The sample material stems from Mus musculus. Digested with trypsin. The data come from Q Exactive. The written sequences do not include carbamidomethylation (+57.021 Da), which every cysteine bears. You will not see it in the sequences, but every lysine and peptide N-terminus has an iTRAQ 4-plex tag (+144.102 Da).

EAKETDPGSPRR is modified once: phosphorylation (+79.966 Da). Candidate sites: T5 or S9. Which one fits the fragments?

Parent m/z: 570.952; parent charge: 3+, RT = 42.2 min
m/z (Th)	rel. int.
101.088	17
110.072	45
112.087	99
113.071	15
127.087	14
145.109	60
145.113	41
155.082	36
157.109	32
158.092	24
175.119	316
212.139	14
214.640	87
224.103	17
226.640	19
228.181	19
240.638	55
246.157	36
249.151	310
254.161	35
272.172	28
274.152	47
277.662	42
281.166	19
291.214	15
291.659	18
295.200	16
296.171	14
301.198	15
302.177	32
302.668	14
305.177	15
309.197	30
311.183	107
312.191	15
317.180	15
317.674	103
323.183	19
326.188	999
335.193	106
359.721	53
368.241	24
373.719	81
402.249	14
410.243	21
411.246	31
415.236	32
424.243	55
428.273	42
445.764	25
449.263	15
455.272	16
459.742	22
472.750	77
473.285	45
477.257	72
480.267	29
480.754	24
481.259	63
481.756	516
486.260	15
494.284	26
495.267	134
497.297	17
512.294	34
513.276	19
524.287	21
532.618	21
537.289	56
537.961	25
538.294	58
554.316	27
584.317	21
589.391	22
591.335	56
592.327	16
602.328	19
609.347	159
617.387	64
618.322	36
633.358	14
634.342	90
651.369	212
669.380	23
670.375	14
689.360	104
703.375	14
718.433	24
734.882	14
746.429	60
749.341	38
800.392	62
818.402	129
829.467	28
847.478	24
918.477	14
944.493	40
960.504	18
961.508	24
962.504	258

b5++ at 424.243, b6++ at 481.756 and b6 at 962.504: consistent with S9, not with T5. The modification is assigned to S9: EAKETDPGS(ph)PRR.

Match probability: 99%
Fragment annotation:
  112.087 Imm-R-NH3
  127.087 int. PG-CO
  145.109 cleaved tag
  155.082 int. PG
  157.109 y1-H2O
  158.092 y1-NH3
  175.119 y1
  214.640 y3++
  246.157 a1
  249.151 y4-H3PO4++
  254.161 int. PR
  274.152 b1
  277.662 y5-H3PO4++
  309.197 b3++
  326.188 y6-H3PO4++
  373.719 b4++
  402.249 int. KE
  411.246 y3-NH3
  415.236 b5-H2O++
  424.243 b5++
  428.273 y3
  455.272 int. AKE-H2O
  472.750 b6-H2O++
  473.285 int. AKE
  481.756 b6++
  497.297 y4-H3PO4
  538.294 prec-H3PO4+++
  554.316 y5-H3PO4
  589.391 a3
  617.387 b3
  618.322 int. KETD
  651.369 y6-H3PO4
  718.433 a4
  746.429 b4
  749.341 y6
  829.467 b5-H2O
  847.478 b5
  944.493 b6-H2O
  962.504 b6